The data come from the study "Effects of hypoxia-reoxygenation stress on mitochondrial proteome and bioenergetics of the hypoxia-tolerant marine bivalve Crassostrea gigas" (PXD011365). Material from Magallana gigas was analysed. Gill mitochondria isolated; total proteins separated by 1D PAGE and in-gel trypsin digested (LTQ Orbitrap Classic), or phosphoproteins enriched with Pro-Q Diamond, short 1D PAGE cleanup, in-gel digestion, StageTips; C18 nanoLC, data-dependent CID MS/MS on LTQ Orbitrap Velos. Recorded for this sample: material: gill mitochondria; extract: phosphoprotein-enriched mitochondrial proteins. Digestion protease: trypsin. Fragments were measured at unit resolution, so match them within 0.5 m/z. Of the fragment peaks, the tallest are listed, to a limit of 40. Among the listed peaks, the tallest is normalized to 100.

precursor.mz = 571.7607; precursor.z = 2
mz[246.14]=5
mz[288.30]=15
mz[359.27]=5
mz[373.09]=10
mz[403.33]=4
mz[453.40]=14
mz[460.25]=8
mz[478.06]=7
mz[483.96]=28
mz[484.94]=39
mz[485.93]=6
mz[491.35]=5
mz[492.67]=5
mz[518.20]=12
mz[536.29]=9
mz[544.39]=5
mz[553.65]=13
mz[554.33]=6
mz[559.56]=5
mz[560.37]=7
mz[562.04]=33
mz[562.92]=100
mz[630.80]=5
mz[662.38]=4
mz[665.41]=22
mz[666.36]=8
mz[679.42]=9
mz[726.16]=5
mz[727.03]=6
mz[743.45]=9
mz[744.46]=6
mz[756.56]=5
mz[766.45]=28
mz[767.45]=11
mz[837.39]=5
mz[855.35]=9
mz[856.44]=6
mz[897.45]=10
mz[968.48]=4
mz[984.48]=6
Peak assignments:
y2 +LR	288.30
y3 +D	403.33
y4 +D	518.20
y5 +F	665.41
y6 +T	766.45
y7 +M	897.45
y8 +S	984.48
y8++	492.67
b3 +TGS	246.14
b5 +MT	478.06
b8 +FDD	855.35
b9 +L	968.48
y8-H2O++	483.96
b4-H2O	359.27
b5-H2O	460.25
b8-H2O	837.39
precursor-H2O++	562.92
y5 13C	666.36
y6 13C	767.45
b8 13C	856.44
Proposed peptide: TGSMTFDDLR
Chance of being right: 0.99
PTMs: none; Bond coverage: 8 of 9; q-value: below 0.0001; Precursor neutral mass: 1141.507 Da; Order not fixed by the main ion series: T1-G2